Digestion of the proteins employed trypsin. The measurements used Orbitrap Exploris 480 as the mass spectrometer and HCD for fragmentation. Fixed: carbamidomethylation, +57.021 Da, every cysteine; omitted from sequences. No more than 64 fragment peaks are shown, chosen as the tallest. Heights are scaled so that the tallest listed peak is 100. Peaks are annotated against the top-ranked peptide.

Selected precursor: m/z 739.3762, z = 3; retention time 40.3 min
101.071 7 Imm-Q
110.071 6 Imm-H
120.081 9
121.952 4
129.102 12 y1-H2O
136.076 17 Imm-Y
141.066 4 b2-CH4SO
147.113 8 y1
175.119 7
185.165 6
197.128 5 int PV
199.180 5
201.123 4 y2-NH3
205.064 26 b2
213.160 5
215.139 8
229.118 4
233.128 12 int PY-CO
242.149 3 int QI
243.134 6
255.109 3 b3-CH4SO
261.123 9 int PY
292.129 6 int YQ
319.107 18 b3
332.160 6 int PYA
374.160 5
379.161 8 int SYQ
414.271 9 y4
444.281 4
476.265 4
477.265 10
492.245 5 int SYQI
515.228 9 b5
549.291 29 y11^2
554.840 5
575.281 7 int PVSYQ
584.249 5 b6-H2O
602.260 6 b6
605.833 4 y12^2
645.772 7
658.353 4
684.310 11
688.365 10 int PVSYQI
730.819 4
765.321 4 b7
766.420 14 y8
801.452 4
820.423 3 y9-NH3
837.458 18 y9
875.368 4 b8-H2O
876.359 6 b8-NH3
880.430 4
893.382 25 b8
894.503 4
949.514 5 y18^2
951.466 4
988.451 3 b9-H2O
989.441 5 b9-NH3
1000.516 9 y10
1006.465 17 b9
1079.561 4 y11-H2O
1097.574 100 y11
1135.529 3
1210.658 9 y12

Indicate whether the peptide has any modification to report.
Yes. Modification entry: oxidation on M1.

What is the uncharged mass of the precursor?
Neutral mass = 3 × (m/z − 1.00728) = 2215.107 Da.

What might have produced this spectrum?
  M[+15.9949]GNPVSYQIIPYAGGTHPVAK, probability 99%

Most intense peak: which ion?
mz=1097.574; ion=y11; description=the last 11 residues (PYAGGTHPVAK), charge 1+

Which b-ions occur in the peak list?
b2, b3, b5, b6, b7, b8 and b9.

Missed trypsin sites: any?
No, none.

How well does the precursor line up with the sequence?
Calc. m/z 739.3771, error -1.3 ppm.